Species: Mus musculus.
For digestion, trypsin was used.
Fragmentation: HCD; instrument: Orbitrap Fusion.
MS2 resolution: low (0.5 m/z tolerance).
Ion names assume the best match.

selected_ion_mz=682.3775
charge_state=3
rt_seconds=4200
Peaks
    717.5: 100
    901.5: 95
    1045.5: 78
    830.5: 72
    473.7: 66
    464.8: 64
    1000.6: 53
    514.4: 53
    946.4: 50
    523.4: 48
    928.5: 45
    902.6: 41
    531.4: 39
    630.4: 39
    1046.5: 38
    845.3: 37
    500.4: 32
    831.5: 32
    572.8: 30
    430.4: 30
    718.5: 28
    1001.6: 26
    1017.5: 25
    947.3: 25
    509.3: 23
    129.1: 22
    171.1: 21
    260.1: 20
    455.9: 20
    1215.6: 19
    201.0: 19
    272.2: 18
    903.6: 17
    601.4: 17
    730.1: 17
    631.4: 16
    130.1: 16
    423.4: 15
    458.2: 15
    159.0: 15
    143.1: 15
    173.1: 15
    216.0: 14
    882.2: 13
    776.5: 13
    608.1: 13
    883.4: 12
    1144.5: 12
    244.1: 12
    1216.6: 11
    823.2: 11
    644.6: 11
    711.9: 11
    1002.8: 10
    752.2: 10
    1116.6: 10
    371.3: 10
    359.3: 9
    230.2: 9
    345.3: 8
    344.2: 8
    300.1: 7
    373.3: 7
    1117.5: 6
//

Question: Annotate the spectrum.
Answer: 260.1: y_2 | 373.3: y_3 | 430.4: y_4 | 531.4: y_5 | 630.4: y_6 | 717.5: y_7 | 359.3: y_7²⁺ | 830.5: y_8 | 901.5: y_9 | 1000.6: y_10 | 216.0: b_2 | 845.3: b_7 | 423.4: b_7²⁺ | 946.4: b_8 | 473.7: b_8²⁺ | 1045.5: b_9 | 523.4: b_9²⁺ | 1144.5: b_10 | 572.8: b_10²⁺ | 1215.6: b_11 | 129.1: y_1-H2O | 344.2: a_3 | 514.4: b_9-H2O²⁺ or y_5-NH3 | 601.4: b_5 or y_12²⁺ | 631.4: y_6 M+1 | 718.5: y_7 M+1 | 831.5: y_8 M+1 | 902.6: y_9 M+1 | 947.3: b_8 M+1 | 1001.6: y_10 M+1 | 1046.5: b_9 M+1 | 1216.6: b_11 M+1

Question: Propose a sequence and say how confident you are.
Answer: SQRTQEDTVVALSVTGILK [99%]

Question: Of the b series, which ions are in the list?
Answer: b2, b7, b8, b9, b10 and b11.